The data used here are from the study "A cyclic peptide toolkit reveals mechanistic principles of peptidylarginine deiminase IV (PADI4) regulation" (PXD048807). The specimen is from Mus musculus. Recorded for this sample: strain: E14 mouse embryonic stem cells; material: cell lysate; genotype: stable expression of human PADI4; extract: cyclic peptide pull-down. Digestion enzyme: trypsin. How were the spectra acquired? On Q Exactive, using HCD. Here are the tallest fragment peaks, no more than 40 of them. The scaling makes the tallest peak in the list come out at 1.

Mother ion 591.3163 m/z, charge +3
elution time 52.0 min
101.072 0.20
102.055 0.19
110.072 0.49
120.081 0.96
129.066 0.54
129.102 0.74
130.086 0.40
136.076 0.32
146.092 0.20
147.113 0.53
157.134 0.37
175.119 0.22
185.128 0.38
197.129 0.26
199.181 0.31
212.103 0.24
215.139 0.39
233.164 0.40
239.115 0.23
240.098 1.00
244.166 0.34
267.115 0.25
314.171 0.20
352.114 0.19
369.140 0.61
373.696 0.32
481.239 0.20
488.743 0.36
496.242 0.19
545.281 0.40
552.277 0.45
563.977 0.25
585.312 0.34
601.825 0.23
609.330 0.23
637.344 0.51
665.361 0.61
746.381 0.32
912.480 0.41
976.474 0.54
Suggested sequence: QQEIALITEHLM[Oxidation]TTK
Est. probability: 0.99
PTMs: oxidation on M12 | Mass error: +4.8 ppm | Share of listed intensity explained: 72% | Bonds covered: 8 of 14 | Protein's organism: Mus musculus | Residues whose order the peaks leave open: Q1-I4, T8-E9, M12-T14
Annotated peaks:
- a1, 101.072
- immonium E, 102.055
- immonium H, 110.072
- y1-18, 129.102
- y1-17, 130.086
- y1, 147.113
- int. IA-28, 157.134
- int. IA, 185.128
- int. IT-18, 197.129
- int. IT, 215.139
- b2-18, 239.115
- b2-17, 240.098
- int. EIA, 314.171
- b3-17, 369.140
- y6(2+), 373.696
- b4-18, 481.239
- y8(2+), 488.743
- y4, 496.242
- y9(2+), 545.281
- b5-18, 552.277
- precursor-18(3+), 585.312
- y10(2+), 601.825
- y5, 609.330
- y11(2+), 637.344
- b6-18, 665.361
- y6, 746.381
- y8-64, 912.480
- y8, 976.474